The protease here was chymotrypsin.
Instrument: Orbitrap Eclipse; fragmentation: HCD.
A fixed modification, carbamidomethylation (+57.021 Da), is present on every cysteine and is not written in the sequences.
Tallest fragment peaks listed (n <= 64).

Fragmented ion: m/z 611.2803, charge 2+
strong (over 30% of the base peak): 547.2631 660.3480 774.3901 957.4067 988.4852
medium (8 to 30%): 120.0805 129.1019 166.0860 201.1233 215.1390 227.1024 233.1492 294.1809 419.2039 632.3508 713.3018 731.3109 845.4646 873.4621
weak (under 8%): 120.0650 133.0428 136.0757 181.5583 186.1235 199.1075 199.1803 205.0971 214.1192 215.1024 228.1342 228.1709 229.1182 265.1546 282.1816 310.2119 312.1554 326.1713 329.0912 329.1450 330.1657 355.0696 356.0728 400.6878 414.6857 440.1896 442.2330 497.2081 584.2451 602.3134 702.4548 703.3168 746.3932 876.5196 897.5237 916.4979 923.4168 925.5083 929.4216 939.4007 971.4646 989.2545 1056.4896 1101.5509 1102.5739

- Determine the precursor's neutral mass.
  1220.546 Da, from (m/z − 1.00728) × 2.

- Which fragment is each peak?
  120.0805 is immonium F; 166.0860 is y1; 265.1546 is y2; 326.1713 is internal PEV; 414.6857 is b8²⁺; 440.1896 is b4; 497.2081 is b5; 584.2451 is b6; 703.3168 is a7; 713.3018 is b7-H2O; 731.3109 is b7; 939.4007 is b9-H2O; 957.4067 is b9

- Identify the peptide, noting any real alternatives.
  NTSHGSFPEVF
Probability: 99%

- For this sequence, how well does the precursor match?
  -0.1 ppm, based on a calculated m/z of 611.2804.

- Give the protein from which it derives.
  DNA-dependent protein kinase catalytic subunit (PRKDC, P78527), residues 1662 to 1672.